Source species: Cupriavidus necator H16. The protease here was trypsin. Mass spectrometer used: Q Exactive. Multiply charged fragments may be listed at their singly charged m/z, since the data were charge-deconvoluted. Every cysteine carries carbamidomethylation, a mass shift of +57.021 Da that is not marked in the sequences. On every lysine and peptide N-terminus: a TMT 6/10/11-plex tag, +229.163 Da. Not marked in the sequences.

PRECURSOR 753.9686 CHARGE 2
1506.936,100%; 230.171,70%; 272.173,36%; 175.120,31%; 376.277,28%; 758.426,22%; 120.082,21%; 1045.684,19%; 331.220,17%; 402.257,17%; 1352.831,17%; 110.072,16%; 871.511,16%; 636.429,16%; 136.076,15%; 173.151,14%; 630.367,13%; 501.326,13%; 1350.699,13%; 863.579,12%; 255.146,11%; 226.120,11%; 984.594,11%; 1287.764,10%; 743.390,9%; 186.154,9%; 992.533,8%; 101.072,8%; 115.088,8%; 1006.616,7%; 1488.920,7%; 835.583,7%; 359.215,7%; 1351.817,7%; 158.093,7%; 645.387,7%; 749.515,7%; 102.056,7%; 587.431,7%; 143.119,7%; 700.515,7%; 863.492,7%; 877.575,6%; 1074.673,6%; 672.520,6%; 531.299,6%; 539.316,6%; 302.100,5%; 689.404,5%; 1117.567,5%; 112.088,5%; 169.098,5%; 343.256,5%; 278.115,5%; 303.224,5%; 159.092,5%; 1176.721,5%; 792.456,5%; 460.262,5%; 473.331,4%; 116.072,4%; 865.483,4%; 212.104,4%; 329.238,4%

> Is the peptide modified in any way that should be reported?
No, there is none to report.

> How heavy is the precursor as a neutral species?
Neutral mass = 2 × (m/z − 1.00728) = 1505.923 Da.

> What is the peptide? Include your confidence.
TAVEQIIFK, secure

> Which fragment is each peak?
101.072 is immonium Q, 102.056 is immonium E, 120.082 is immonium F, 230.171 is tag ion, 303.224 is a1, 331.220 is b1, 376.277 is y1, 402.257 is b2, 473.331 is a3, 501.326 is b3, 630.367 is b4, 636.429 is y3, 749.515 is y4, 758.426 is b5, 871.511 is b6, 877.575 is y5, 984.594 is b7, 1006.616 is y6, 1176.721 is y8, 1506.936 is parent

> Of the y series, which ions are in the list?
y1, y3, y4, y5, y6 and y8.

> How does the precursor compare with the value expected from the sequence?
The deviation from the calculated m/z of 753.9684 is +0.2 ppm.

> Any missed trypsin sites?
Missed sites: 0.

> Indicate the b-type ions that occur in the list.
b1, b2, b3, b4, b5, b6 and b7.